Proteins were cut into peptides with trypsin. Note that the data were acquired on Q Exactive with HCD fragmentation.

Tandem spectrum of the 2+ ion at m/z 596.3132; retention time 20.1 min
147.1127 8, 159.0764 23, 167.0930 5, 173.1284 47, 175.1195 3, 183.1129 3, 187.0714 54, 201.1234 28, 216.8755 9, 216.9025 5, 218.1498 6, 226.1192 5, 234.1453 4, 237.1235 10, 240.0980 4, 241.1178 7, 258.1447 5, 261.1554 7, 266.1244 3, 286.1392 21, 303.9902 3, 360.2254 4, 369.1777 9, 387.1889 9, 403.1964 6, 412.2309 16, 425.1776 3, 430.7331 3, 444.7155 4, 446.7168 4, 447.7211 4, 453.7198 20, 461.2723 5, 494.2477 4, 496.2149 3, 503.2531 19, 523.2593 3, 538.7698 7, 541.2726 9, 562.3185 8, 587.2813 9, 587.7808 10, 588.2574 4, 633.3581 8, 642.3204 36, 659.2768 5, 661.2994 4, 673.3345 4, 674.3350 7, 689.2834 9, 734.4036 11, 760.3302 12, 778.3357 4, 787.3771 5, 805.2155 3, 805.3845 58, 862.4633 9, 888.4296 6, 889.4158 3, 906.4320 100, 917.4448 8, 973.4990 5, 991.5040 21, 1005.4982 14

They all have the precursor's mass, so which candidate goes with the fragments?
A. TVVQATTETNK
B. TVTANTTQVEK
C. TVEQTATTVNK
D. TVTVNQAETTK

C. Matched fragment ions of the b and y series: 5 for A, 3 for B, 10 for C and 3 for D.

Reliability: very high
Ions assigned: 173.1284 = a2 | 201.1234 = b2 | 991.5040 = y9 | 734.4036 = y7 | 862.4633 = y8 | 562.3185 = y5 | 633.3581 = y6 | 147.1127 = y1 | 261.1554 = y2 | 973.4990 = y9-H2O | 461.2723 = y4 | 360.2254 = y3 | 183.1129 = b2-H2O